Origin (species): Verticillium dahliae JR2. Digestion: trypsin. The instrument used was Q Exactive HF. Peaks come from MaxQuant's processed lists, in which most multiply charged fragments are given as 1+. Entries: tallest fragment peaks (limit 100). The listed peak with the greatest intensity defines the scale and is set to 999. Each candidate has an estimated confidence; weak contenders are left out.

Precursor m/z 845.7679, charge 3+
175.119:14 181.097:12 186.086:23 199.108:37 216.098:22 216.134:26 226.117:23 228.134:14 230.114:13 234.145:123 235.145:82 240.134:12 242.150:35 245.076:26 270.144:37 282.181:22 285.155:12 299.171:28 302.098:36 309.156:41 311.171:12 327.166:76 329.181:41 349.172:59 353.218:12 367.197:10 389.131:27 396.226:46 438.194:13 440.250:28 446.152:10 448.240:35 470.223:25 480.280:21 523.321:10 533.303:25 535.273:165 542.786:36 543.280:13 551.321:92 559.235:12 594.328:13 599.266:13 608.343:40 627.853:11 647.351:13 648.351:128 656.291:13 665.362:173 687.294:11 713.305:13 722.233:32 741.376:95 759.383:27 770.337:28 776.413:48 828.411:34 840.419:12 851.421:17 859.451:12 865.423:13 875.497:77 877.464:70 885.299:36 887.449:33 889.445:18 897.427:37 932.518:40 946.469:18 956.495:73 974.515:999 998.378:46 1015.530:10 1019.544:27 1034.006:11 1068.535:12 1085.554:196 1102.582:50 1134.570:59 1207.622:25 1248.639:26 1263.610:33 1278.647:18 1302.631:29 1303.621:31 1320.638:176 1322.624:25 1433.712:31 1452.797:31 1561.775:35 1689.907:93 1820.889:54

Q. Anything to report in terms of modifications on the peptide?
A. Negative.

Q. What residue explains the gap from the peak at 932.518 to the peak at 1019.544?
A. Observed difference: 87.026. Matching residue: serine (S). Residue mass: 87.032.

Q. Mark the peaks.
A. y2 +SK = 234.145; y3 +D = 349.172; y4 +V = 448.240; y5 +S = 535.273; y6 +L = 648.351; y7 +Q = 776.413; y8 +T = 877.464; y9 +P = 974.515; y10 +Q = 1102.582; y11++ +L = 608.343; y17++ = 887.449; b3 +APT = 270.144; b4 +P = 367.197; b6 +AI = 551.321; b7 +N = 665.362; b9 +PL = 875.497; b10 +G = 932.518; b11 +S = 1019.544; b12 +D = 1134.570; b13 +E = 1263.610; b14 +G = 1320.638; b15 +L = 1433.712; b16 +Q = 1561.775; y2-H2O = 216.134; y7-NH3 = 759.383; y8-H2O = 859.451; y9-H2O = 956.495; y10-NH3 = 1085.554; y10-H2O++ = 542.786; y10-NH3++ = 543.280; b6-H2O = 533.303; b7-H2O = 647.351; b14-H2O = 1302.631; b14-NH3 = 1303.621; a3 = 242.150; a6 = 523.321; PT-H2O internal = 181.097; PT internal = 199.108; QP internal = 226.117; IN internal = 228.134; TQ internal = 230.114; DE internal = 245.076; PAI internal = 282.181; AIN internal = 299.171; DEG internal = 302.098; QPT-H2O internal = 309.156; QLS-H2O internal = 311.171; QPT internal = 327.166; QLS internal = 329.181; GSDE internal = 389.131; PAIN internal = 396.226; LQPT internal = 440.250; PLGSD internal = 470.223; PTPAI internal = 480.280; PTPAIN internal = 594.328; PLGSDE internal = 599.266

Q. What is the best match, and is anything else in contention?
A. APTPAINPLGSDEGLQPTQLSVDSK
Assignment confidence: 0.99